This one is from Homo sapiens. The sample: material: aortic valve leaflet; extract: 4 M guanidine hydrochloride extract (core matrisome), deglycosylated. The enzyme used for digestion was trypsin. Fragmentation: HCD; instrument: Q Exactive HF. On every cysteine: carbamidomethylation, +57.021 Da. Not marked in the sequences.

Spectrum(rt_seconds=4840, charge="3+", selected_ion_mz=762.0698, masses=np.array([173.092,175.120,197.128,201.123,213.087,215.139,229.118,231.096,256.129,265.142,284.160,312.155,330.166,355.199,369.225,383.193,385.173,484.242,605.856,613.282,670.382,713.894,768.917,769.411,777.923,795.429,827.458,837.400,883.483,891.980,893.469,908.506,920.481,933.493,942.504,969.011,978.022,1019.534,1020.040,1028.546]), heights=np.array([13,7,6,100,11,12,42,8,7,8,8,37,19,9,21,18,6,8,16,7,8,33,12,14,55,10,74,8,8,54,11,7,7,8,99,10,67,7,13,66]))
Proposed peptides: {"DLTATEVQSETALLTWRPPR": "99%"}
Theoretical neutral mass: 2283.1859 Da; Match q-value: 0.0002; Protein match: Tenascin (TNC, P24821); Residues: 1892-1911; Taxon: Homo sapiens
Fragment assignments:
ion	m/z
TA internal	173.092
y1	175.120
LT-18 internal	197.128
a2	201.123
TE-18 internal	213.087
LT internal	215.139
b2	229.118
TE internal	231.096
b3-18	312.155
b3	330.166
y3	369.225
b4-18	383.193
b5-18	484.242
y10^2	605.856
b6-18	613.282
y11^2	670.382
y12^2	713.894
y13-18^2	768.917
y13-17^2	769.411
y13^2	777.923
y6-17	795.429
y14^2	827.458
y15^2	891.980
y7-17	908.506
y16-18^2	933.493
y16^2	942.504
y17-18^2	969.011
y17^2	978.022
y18-18^2	1019.534
y18-17^2	1020.040
y18^2	1028.546